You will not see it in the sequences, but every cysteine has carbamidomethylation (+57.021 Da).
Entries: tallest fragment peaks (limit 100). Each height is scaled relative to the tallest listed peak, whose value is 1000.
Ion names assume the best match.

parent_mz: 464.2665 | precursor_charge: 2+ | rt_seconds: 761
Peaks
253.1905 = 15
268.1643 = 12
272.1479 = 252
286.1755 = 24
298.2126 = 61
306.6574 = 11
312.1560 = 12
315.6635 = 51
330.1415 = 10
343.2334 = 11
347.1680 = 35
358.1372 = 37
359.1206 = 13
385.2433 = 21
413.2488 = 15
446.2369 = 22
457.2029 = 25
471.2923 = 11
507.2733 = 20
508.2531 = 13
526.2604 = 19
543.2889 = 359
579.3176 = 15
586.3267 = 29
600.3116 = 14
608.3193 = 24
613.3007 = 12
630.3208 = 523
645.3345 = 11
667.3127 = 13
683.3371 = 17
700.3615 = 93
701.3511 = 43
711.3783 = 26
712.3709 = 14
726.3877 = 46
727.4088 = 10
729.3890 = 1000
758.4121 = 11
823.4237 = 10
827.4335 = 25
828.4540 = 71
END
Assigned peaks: 729.3890 y7, 630.3208 y6, 543.2889 y5, 272.1479 y5++, 828.4540 y8, 298.2126 b3, 315.6635 y6++, 347.1680 y3, 711.3783 y7-H2O, 286.1755 internal-VVS, 446.2369 y4, 385.2433 b4, 526.2604 y5-NH3, 268.1643 internal-VVS-H2O, 312.1560 internal-PVD, 306.6574 y6-H2O++, 330.1415 y3-NH3
Proposed peptide: VVVSPVDGR (prob. 99%)
Modifications: none | Theoretical neutral mass: 926.5185 Da | Precursor error: -0.1 ppm | Matched intensity: 82% | Source protein: Phosphatidylserine decarboxylase proenzyme (psd, Q1D614) | Protein's organism: Myxococcus xanthus | Neutral mass: 926.518 Da

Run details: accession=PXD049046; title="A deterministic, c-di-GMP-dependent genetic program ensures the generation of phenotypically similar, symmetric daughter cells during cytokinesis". Sample organism: Myxococcus xanthus. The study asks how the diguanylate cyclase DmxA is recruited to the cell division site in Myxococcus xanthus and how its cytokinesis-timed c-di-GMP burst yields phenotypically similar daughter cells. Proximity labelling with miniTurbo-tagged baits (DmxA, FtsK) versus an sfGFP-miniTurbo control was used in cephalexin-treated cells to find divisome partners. Sample details: material: cells; treatment: biotin 100 µM and cephalexin 35 µg/ml; time: 4 h; medium: 1% CTT liquid medium; extract: streptavidin enrichment of biotinylated proteins, on-bead tryptic digest. Cleaved with trypsin. Instrument = Orbitrap Exploris 480; fragmentation = HCD.